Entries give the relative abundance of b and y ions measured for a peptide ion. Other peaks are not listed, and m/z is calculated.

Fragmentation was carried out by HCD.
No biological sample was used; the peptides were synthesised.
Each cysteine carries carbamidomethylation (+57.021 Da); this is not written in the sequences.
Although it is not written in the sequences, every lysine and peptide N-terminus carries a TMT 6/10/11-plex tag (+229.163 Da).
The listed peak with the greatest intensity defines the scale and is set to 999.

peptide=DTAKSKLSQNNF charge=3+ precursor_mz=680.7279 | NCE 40
166.09 220 y1
280.13 110 y2
345.20 999 b1
394.17 50 y3
437.77 180 b4^2
446.24 240 b2
481.29 90 b5^2
517.28 190 b3
659.92 190 b6^2
716.46 110 b7^2
759.98 90 b8^2
762.45 40 y9^2
797.97 20 y10^2
848.49 110 y11^2
874.54 70 b4
881.03 80 b10^2
961.57 50 b5
1079.60 30 y7
1166.64 60 y8

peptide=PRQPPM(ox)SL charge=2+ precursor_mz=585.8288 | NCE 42
132.10 193 y1
219.13 386 y2
354.72 999 b4^2
366.17 35 y3
403.25 946 b5^2
463.22 123 y4
476.77 140 b6^2
483.32 754 b2
560.27 175 y5
611.38 368 b3
708.44 53 b4
805.49 53 b5
952.52 456 b6

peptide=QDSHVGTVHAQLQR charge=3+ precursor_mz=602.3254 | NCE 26
175.12 333 y1
303.18 67 y2
349.18 999 b4^2
358.23 67 b1
376.71 639 y6^2
398.71 306 b5^2
416.26 93 y3
426.25 67 y7^2
427.22 280 b6^2
473.26 386 b2
476.77 27 y8^2
477.75 306 b7^2
505.28 226 y9^2
527.28 107 b8^2
544.32 226 y4
554.81 186 y10^2
560.29 400 b3
595.81 213 b9^2

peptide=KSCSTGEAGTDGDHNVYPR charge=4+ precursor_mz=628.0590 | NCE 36
175.12 320 y1
272.17 240 y2
337.73 50 b2^2
393.21 450 y6^2
417.75 70 b3^2
435.24 360 y3
461.27 40 b4^2
479.23 330 y8^2
511.79 110 b5^2
534.30 420 y4
536.74 60 y9^2
540.30 180 b6^2
604.82 709 b7^2
621.30 240 b14^3
640.34 380 b8^2
648.35 729 y5
651.30 60 y12^2
659.31 390 b15^3
668.85 440 b9^2
692.33 120 b16^3
719.37 140 b10^2
776.89 579 b11^2
779.04 70 b18^3
785.41 260 y6
805.40 100 b12^2
862.91 999 b13^2
957.45 120 y8
1072.48 110 y9

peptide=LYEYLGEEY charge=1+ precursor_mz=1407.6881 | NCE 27
311.12 10 y2
343.25 150 b1
506.32 180 b2
610.27 10 y5
635.36 549 b3
773.34 20 y6
798.42 719 b4
911.51 999 b5
968.53 330 b6
1065.44 40 y8
1097.57 749 b7
1226.61 779 b8

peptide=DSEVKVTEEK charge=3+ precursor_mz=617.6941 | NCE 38
345.20 939 b1
376.28 999 y1
432.23 210 b2
505.32 420 y2
509.30 549 b5^2
558.84 250 b6^2
561.27 669 b3
596.37 220 y6^2
609.36 230 b7^2
634.36 300 y3
645.91 210 y7^2
660.34 320 b4
673.88 220 b8^2
710.43 70 y8^2
735.41 490 y4
738.40 160 b9^2
753.94 320 y9^2
834.48 360 y5
1017.60 60 b5

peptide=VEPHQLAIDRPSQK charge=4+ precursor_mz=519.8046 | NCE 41
329.24 330 b1
344.71 50 y4^2
346.70 200 b4^2
376.28 130 y1
410.73 230 b5^2
422.76 300 y5^2
458.28 999 b2
467.27 50 b6^2
480.28 90 y6^2
502.79 30 b7^2
504.33 60 y2
507.96 30 y11^3
536.82 150 y7^2
540.31 10 y12^3
555.33 490 b3
572.34 490 y8^2
591.37 80 y3
628.88 569 y9^2
688.42 320 y4
692.39 260 b4
692.91 350 y10^2
761.44 40 y11^2
809.96 10 y12^2
844.52 10 y5
1143.67 20 y8

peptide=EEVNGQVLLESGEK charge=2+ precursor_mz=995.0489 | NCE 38
359.21 500 b1
376.28 569 y1
488.26 999 b2
505.32 120 y2
562.34 290 y3
587.32 380 b3
649.37 569 y4
701.37 300 b4
758.39 190 b5
778.41 310 y5
886.45 589 b6
891.50 290 y6
985.52 380 b7
1004.58 250 y7
1098.60 230 b8
1103.65 110 y8
1211.68 80 b9
1231.71 30 y9
1288.73 60 y10
1340.73 60 b10
1402.77 60 y11
1427.76 20 b11
1501.84 20 y12
1613.82 20 b13
1630.88 10 y13

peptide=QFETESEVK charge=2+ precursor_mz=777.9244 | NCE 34
358.23 999 b1
376.28 764 y1
475.34 411 y2
505.30 235 b2
604.39 118 y3
634.34 353 b3
691.42 294 y4
735.39 118 b4
820.46 118 y5
864.43 176 b5
921.51 176 y6
951.46 59 b6
1050.55 118 y7
1080.50 176 b7
1179.57 118 b8
1197.62 176 y8

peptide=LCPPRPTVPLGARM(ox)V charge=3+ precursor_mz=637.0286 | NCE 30
427.25 999 b5^2
503.28 333 b2
575.83 333 b8^2
759.42 333 y7
1056.59 333 y10